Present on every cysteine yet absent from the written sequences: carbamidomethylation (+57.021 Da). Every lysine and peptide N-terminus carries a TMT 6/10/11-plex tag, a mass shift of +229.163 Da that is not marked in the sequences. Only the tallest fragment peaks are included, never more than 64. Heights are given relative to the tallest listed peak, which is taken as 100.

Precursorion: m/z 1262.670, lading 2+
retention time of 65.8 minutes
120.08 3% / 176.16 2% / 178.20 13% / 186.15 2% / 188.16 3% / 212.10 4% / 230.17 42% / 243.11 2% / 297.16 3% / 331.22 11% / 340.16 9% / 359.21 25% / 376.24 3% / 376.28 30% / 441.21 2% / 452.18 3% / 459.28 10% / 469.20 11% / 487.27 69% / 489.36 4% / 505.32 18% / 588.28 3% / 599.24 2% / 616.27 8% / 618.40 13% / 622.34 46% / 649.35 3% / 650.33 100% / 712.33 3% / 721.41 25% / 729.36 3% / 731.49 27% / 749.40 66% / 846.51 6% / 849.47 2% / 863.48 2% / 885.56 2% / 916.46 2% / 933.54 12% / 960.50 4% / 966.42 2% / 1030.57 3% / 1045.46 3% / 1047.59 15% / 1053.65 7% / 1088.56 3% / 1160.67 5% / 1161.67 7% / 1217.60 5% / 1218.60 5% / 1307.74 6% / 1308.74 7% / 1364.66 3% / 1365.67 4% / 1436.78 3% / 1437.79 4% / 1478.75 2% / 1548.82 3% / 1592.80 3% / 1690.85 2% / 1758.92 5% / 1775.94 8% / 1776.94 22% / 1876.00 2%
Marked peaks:
m/z 376.28: y(1) +K
m/z 505.32: y(2) +E
m/z 618.40: y(3) +L
m/z 731.49: y(4) +L
m/z 846.51: y(5) +D
m/z 933.54: y(6) +S
m/z 1047.59: y(7) +N
m/z 1160.67: y(8) +I
m/z 1307.74: y(9) +F
m/z 1436.78: y(10) +E
m/z 1775.94: y(13) +PNQ
m/z 359.21: b(1) +E
m/z 487.27: b(2) +Q
m/z 650.33: b(3) +Y
m/z 749.40: b(4) +V
m/z 960.50: b(6) +PN
m/z 1088.56: b(7) +Q
m/z 1217.60: b(8) +E
m/z 1364.66: b(9) +F
m/z 1030.57: y(7)-NH3
m/z 1758.92: y(13)-NH3
m/z 331.22: a(1)
m/z 459.28: a(2)
m/z 622.34: a(3)
m/z 721.41: a(4)
m/z 212.10: internal PN
m/z 243.11: internal NQ
m/z 340.16: internal PNQ
m/z 469.20: internal PNQE
m/z 616.27: internal PNQEF
m/z 729.36: internal PNQEFI
m/z 120.08: imm F
m/z 230.17: whole tag
m/z 1161.67: y(8) M+1
m/z 1218.60: b(8) M+1
m/z 1308.74: y(9) M+1
m/z 1365.67: b(9) M+1
m/z 1437.79: y(10) M+1
Candidates: {"EQYVPNQEFINSDLLEK": "high, 99%"}
Modifications: only the fixed ones; Theoretical neutral mass: 2523.3263 Da; Bond coverage: 15 of 16; Protein: Arylamine N-acetyltransferase 2 (Nat2, P50295); Taxon: Mus musculus; Precursor neutral mass: 2523.325 Da; Order taken from the database: P5-N6

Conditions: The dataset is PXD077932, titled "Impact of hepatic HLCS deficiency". Sample origin: Mus musculus. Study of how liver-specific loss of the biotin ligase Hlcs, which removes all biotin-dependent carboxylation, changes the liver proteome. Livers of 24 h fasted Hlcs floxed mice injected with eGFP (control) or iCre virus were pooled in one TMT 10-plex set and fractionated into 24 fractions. The sample: run type: fraction series; material: liver; genotype: Hlcs floxed; time: 24 h fasted; tmt mix: eGFP-injected control and iCre-injected Hlcs liver knockout; fraction: 13. The protease used was trypsin. Peptides were fragmented with HCD and the spectra were recorded on Orbitrap Fusion Lumos.